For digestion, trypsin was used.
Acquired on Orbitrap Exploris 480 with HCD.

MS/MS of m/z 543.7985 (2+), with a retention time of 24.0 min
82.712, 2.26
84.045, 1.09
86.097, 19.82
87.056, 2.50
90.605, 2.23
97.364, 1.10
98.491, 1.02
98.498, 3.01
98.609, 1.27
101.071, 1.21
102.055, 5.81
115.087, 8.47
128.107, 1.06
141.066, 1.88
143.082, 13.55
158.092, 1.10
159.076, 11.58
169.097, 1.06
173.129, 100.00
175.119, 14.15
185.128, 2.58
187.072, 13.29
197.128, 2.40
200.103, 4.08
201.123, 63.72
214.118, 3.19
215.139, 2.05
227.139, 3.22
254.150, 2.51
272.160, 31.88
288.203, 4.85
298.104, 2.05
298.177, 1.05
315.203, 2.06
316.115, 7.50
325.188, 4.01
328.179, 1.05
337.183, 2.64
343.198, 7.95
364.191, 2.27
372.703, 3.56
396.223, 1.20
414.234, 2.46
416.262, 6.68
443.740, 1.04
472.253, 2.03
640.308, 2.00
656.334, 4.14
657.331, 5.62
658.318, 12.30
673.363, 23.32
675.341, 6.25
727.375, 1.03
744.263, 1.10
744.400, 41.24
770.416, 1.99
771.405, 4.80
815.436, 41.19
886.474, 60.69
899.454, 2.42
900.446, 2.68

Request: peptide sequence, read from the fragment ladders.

The precursor has m/z 543.7985 and charge 2+, which gives a neutral mass of 1085.582 Da.

y series, read from the C-terminus, starting from water plus a proton (19.018):
y1 175.119: +156.101 = R
y2 288.203: +113.084 = L/I
y3 416.262: +128.059 = Q
y5 673.363: +257.101 = possibly A + W, or E + Q
y6 744.400: +71.037 = A
y7 815.436: +71.036 = A
y8 886.474: +71.038 = A
From the last y ion to the whole peptide (MH+): 200.12 = possibly L/I + S, or T + V

With a proton (1.007) as the starting point, the b ladder from the N-terminus reads:
b2 201.123: +200.116 = possibly L/I + S, or T + V
b3 272.160: +71.037 = A
b4 343.198: +71.038 = A
b5 414.234: +71.036 = A

These steps get as far as <gap 200.116>AAA<gap 257.101>QLR, leaving the gaps open. Any L could be I.

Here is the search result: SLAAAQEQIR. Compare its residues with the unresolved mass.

SL weighs 200.116, for the gap of 200.116.
QE weighs 257.101, for the gap of 257.101.
Whole peptide: calculated 1085.583 Da, measured 1085.582.

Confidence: high
Peaks accounted for: 175.119: y1, 288.203: y2, 416.262: y3, 673.363: y5, 337.183: y5^2, 744.400: y6, 372.703: y6^2, 815.436: y7, 886.474: y8, 443.740: y8^2, 201.123: b2, 272.160: b3, 343.198: b4, 414.234: b5, 158.092: y1-NH3, 656.334: y5-NH3, 328.179: y5-H2O^2, 727.375: y6-NH3, 364.191: y6-NH3^2, 254.150: b3-H2O, 325.188: b4-H2O, 396.223: b5-H2O, 173.129: a2, 315.203: a4, 115.087: int AA-CO, 143.082: int AA, 185.128: int LA, 200.103: int AQ, 214.118: int AAA, 84.045: imm. E-H2O, 86.097: imm. L/I, 101.071: imm. Q, 102.055: imm. E